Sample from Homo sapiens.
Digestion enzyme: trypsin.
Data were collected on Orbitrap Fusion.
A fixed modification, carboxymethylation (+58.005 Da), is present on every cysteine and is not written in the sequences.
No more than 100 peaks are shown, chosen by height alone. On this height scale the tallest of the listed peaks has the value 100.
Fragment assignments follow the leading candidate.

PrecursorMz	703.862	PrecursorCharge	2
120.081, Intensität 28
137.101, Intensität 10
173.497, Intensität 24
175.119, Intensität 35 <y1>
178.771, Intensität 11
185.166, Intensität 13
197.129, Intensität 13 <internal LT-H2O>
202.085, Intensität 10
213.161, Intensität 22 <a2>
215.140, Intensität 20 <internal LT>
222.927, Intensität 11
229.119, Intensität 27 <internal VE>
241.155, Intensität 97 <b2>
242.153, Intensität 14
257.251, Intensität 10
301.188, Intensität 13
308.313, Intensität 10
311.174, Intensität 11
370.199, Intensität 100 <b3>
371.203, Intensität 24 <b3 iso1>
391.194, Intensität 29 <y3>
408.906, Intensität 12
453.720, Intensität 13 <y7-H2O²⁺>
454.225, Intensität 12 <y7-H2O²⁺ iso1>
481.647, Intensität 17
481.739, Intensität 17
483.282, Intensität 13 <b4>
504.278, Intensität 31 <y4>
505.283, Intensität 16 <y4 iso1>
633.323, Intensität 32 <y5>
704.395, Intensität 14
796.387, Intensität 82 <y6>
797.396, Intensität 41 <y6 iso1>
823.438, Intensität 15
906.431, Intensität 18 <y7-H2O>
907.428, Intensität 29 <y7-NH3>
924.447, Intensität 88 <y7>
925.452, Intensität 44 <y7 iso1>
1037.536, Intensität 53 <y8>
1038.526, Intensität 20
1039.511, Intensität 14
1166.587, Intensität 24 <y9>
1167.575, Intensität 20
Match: (fo)-LVEIQYELTDR
Estimated confidence: probable
Also possible: none found
Chemical formula: C62H99N15O22 | Calculated mass: 1405.7089 Da | Backbone bonds with an ion: 8 of 10 | Protein: ARF GTPase-activating protein GIT2 (GIT2, Q14161) | Observed mass: 1405.709 Da